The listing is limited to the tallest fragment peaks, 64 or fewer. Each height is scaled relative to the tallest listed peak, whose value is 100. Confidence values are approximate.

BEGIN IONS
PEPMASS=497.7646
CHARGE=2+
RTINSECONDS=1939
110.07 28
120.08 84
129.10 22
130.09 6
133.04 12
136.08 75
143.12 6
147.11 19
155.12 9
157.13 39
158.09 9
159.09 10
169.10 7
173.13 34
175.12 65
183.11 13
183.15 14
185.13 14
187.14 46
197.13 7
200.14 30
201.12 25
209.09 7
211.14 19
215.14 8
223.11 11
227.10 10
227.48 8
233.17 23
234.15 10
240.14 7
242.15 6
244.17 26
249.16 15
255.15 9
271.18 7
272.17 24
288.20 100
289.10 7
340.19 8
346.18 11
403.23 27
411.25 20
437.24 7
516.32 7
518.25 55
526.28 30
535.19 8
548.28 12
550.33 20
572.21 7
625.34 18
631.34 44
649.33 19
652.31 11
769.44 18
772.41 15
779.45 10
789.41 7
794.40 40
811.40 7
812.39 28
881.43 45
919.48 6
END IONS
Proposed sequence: LSDYEVIR
Assignment confidence: 99%
PTMs: none | Chemical formula: C44H71N11O15 | Calculated mass: 993.5131 Da | Share of listed intensity explained: 32% | Bond coverage: 6 of 7 | Protein match: THO complex subunit 7 (THOC7, A0AAF7AES6) | Order not shown by the fragments: E5-V6
Explained peaks: y1 (175.12); y2 (288.20); y4 (516.32); y5^2+ (340.19); y6 (794.40); y7 (881.43); b2 (201.12); y1-NH3 (158.09); y2-NH3 (271.18); b2-H2O (183.11); a2 (173.13); Y immonium (136.08)
Probable second peptide in the scan: C[+57.0215]PENAFFVDHVR (3+, m/z 497.57): y3 (411.25); b5 (572.21); y5 (625.34); y6 (772.41); y7 (919.48)

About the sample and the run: The specimen is from Bos taurus. Rumen epithelium ground in liquid nitrogen, lysed in urea buffer, reduced, alkylated, acetone precipitated, trypsin digested and C18 desalted. Label-free nanoLC-MS/MS on a C18 column with a Q Exactive HF, data-dependent top-40 HCD. Sample details: strain: Holstein; material: rumen epithelium. The proteins were cleaved with trypsin. Instrument = Q Exactive HF; fragmentation = HCD.